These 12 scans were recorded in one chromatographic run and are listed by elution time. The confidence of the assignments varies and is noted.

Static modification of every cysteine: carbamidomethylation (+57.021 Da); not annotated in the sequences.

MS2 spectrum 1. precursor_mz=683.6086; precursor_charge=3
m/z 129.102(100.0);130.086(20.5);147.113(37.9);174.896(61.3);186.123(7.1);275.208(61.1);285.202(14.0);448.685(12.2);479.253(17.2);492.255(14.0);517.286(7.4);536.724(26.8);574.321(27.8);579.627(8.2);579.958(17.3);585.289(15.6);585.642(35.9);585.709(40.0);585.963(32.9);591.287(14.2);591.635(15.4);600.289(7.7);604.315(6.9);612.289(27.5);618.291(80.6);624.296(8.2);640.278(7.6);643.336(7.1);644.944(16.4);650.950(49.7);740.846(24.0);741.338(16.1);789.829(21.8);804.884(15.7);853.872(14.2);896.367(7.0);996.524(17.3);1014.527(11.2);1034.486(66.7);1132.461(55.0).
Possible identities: no confident match

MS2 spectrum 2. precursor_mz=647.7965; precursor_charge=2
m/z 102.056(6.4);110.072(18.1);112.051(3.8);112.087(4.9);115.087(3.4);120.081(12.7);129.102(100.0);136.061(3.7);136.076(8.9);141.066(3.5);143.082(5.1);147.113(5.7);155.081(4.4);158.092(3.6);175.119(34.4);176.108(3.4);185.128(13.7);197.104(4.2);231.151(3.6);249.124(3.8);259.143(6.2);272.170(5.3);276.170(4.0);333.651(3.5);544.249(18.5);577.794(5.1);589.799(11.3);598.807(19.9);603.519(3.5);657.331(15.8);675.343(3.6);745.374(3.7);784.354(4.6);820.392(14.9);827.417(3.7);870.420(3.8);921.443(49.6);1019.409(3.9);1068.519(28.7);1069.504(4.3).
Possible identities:
- KFTYLGS[+79.9663]QDR: 80%
Peak assignments: immonium R-NH3 (112.087), immonium F (120.081), immonium Y (136.076), y1-NH3 (158.092), y1 (175.119), internal-FT (249.124), b2-NH3 (259.143), b2 (276.170), y5-H3PO4 (544.249), precursor-H3PO4^2+ (598.807), y6-H3PO4 (657.331), y7-H3PO4 (820.392), y8-H3PO4 (921.443), y8 (1019.409), y9-H3PO4 (1068.519)

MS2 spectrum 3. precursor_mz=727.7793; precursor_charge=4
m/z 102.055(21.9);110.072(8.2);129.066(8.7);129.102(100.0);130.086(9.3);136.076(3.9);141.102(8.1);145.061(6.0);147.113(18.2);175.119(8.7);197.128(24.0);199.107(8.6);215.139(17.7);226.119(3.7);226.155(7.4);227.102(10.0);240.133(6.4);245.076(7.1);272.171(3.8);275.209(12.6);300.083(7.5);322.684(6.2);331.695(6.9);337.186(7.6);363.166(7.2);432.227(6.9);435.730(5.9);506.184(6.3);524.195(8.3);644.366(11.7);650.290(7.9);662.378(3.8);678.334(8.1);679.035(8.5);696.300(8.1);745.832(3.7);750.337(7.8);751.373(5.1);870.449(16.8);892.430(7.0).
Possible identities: no peptide assigned

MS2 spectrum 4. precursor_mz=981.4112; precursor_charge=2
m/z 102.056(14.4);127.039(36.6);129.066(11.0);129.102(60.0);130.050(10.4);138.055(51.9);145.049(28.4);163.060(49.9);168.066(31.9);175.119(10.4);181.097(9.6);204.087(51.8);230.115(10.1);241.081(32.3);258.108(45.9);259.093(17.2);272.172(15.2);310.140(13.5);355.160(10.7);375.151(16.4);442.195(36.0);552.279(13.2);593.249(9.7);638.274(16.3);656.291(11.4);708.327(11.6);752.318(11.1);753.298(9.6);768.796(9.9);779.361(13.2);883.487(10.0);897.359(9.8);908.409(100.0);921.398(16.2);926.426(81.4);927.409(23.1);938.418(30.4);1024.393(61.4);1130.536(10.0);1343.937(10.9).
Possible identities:
- AGEAPTENPAPPTQQSS[+79.9663]AE: 55%
- AGEAPTENPAPPTQQS[+79.9663]SAE: 30%
Peak assignments for the first candidate: immonium E (102.056), b2 (129.066), y1-H2O (130.050), a3 (230.115), b3 (258.108), internal-GEAP (355.160), y4-H3PO4 (375.151), internal-PTEN (442.195), internal-PPTQQ (552.279), b7-H2O (638.274), b7 (656.291), b8-H2O (752.318), b8-NH3 (753.298), b10-NH3 (921.398), y9-H3PO4 (926.426), b10 (938.418), y9 (1024.393)

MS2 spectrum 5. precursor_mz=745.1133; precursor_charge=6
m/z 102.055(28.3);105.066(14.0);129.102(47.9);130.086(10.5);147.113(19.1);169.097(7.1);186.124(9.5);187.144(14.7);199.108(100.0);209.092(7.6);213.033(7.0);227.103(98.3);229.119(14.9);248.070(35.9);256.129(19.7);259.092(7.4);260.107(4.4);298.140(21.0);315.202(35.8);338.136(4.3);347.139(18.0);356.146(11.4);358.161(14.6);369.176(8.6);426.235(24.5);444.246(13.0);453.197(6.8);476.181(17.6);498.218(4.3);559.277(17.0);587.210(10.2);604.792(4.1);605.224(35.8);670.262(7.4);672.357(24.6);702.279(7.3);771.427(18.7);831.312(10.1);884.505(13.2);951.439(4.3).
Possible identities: no reliable match

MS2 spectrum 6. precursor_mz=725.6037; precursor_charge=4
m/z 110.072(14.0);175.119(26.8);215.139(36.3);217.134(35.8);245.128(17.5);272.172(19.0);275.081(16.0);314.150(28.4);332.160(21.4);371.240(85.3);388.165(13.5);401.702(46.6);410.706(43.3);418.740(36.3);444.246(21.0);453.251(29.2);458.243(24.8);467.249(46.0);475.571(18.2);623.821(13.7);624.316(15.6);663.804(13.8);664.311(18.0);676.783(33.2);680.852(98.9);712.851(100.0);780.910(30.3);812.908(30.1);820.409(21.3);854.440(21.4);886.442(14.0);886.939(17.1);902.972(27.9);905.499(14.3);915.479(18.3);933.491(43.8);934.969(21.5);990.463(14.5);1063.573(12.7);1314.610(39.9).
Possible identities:
- ELT[+79.9663]NRHSLPFSLPSQM[+15.9949]EPRPDVPR: 45%
- ELTNRHS[+79.9663]LPFSLPSQM[+15.9949]EPRPDVPR: 45%
Peak assignments for the first candidate: immonium H (110.072), y1 (175.119), a2 (215.139), internal-PF-CO (217.134), internal-PF (245.128), y2 (272.172), internal-PFS-H2O (314.150), internal-PFS (332.160), y3 (371.240), b7-H3PO4^2+ (410.706), y7^2+ (418.740), b8-H3PO4^2+ (467.249), y12^3+ (475.571), y12-CH4SO^2+ (680.852), y12^2+ (712.851), y14-CH4SO^2+ (780.910), y14^2+ (812.908), b7-H3PO4 (820.409), y15-CH4SO^2+ (854.440), y15^2+ (886.442), y15^2+ 13C (886.939), y16-CH4SO^2+ (902.972), b8-H3PO4 (933.491), y16^2+ (934.969), b22^2+ (1314.610)

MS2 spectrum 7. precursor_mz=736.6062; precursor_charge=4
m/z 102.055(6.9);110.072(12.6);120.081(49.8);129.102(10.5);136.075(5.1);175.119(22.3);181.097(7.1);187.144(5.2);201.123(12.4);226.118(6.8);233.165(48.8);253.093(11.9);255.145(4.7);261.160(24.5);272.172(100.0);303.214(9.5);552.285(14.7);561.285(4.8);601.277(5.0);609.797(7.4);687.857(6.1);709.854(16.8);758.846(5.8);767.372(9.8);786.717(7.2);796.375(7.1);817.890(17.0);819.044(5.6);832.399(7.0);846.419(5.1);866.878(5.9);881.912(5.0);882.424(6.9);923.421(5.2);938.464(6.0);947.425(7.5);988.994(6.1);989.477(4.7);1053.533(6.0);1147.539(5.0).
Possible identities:
- LFLDHDKTLQTDSIDSFETQRT[+79.9663]PR: 50%
- LFLDHDKTLQTDSIDS[+79.9663]FETQRTPR: 40%
Peak assignments for the first candidate: immonium E (102.055), immonium H (110.072), immonium F (120.081), y1 (175.119), internal-SI (201.123), a2 (233.165), internal-DH (253.093), y2-NH3 (255.145), b2 (261.160), y2 (272.172), y9-H3PO4^2+ (552.285), y9^2+ (601.277), y10-H3PO4^2+ (609.797), y12-H3PO4^2+ (709.854), y12^2+ (758.846), y13-H3PO4^2+ (767.372), y14-H3PO4^2+ (817.890), y20^3+ (819.044), y14^2+ (866.878), y15-H3PO4^2+ (881.912), y16-H3PO4^2+ (938.464), b17^2+ (988.994)

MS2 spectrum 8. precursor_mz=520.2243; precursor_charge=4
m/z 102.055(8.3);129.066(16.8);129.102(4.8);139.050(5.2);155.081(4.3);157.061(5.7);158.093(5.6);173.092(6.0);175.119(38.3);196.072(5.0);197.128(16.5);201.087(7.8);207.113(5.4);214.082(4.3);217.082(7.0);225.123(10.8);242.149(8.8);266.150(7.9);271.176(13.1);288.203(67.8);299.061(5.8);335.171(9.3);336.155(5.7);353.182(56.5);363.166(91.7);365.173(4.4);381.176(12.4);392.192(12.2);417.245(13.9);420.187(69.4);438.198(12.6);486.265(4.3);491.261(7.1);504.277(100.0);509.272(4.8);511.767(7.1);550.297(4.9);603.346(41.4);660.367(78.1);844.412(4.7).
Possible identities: no peptide assigned

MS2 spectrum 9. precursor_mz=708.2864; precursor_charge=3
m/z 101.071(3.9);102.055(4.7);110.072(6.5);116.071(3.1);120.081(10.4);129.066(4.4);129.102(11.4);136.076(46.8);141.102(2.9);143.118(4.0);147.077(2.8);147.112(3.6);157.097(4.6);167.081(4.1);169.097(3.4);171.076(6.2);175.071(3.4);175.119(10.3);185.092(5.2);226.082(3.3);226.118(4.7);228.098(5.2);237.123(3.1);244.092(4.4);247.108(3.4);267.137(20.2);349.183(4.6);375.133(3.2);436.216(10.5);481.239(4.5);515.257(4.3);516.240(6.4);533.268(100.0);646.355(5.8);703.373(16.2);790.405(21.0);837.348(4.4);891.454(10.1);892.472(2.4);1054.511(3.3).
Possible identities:
- SSS[+79.9663]MSS[+79.9663]LTGAYTSGIPSSSR: 20%
- SSS[+79.9663]MSSLT[+79.9663]GAYTSGIPSSSR: 15%
- SSS[+79.9663]MS[+79.9663]SLTGAYTSGIPSSSR: 15%
- SSSMSS[+79.9663]LT[+79.9663]GAYTSGIPSSSR: 10%
Peak assignments for the first candidate: internal-GA-CO (101.071), internal-GA (129.066), immonium Y (136.076), a2 (147.077), internal-PS-CO (157.097), internal-PS-H2O (167.081), b2 (175.071), y1 (175.119), internal-PS (185.092), b3-H3PO4 (244.092), y5^2+ (267.137), y3 (349.183), b4-H3PO4 (375.133), y4 (436.216), y5-H2O (515.257), y5-NH3 (516.240), y5 (533.268), y6 (646.355), y7 (703.373), y8 (790.405), y9 (891.454), y10 (1054.511)

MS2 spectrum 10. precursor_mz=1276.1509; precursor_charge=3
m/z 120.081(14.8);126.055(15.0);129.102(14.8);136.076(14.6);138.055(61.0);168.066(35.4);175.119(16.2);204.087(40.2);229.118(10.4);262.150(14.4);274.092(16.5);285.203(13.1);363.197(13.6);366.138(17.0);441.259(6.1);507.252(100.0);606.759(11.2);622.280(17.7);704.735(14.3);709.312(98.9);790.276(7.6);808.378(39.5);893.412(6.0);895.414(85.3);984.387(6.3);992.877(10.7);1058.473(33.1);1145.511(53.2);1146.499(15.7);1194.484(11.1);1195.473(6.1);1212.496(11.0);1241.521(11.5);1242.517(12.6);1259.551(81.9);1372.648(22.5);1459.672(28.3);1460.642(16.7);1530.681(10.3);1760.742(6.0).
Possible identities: unknown

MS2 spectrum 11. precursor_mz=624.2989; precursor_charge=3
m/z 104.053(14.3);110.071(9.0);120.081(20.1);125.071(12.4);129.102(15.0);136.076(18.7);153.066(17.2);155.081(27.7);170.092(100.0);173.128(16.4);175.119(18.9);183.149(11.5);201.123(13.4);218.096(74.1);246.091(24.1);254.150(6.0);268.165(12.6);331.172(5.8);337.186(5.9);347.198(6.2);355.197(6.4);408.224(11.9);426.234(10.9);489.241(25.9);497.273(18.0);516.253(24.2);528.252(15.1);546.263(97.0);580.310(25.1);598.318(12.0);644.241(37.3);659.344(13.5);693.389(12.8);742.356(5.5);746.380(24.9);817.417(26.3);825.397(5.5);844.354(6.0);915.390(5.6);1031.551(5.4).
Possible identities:
- NMPGLSAATLASLGGTSS[+79.9663]R: 50%
- NMPGLSAATLASLGGTS[+79.9663]SR: 40%
- NMPGLSAATLASLGGT[+79.9663]SSR: 5%
Peak assignments for the first candidate: immonium M (104.053), internal-PG (155.081), internal-LS-CO (173.128), y1 (175.119), internal-LS (201.123), a2 (218.096), b2 (246.091), internal-PGL (268.165), y3-H3PO4 (331.172), internal-PGLS (355.197), internal-PGLSA (426.234), y5-H3PO4 (489.241), internal-PGLSAA (497.273), y6-H3PO4 (546.263), y6 (644.241), y7-H3PO4 (659.344), b8 (742.356), y8-H3PO4 (746.380), y9-H3PO4 (817.417), b9-H2O (825.397), y8 (844.354), y9 (915.390), y11-H3PO4 (1031.551)

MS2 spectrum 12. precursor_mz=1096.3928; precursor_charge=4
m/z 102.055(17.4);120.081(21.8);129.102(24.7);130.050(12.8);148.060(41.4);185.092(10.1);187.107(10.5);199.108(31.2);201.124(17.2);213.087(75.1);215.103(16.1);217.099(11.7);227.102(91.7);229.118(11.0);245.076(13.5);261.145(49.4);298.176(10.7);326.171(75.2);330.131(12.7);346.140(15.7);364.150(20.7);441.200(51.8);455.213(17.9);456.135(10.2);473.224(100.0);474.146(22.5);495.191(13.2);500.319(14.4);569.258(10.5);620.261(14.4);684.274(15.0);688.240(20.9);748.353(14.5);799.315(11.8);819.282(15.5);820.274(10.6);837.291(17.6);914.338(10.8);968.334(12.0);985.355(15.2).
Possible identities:
- FSEMMNNMGGDEDVDLPEVDGADDDS[+79.9663]QDS[+79.9663]DDEKM[+15.9949]PDLE: 60%
Peak assignments: immonium E (102.055), immonium F (120.081), y1-H2O (130.050), y1 (148.060), b2-H2O (217.099), y2 (261.145), internal-DLP (326.171), internal-DVD (330.131), b3-H2O (346.140), b3 (364.150), internal-PEVD (441.200), y4-H2O (455.213), y4 (473.224), b4 (495.191), internal-PEVDGA (569.258), y5 (620.261), y6 (748.353), b7-NH3 (837.291), b8-NH3 (968.334), b8 (985.355)

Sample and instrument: organism=Homo sapiens. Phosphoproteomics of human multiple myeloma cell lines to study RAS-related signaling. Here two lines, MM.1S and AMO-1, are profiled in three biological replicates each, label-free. Sample conditions: health: multiple myeloma; strain: AMO-1; extract: phosphopeptide enrichment (Fe3+-IMAC). enzyme=trypsin. The instrument in this experiment was Q Exactive Plus; ions were fragmented by HCD.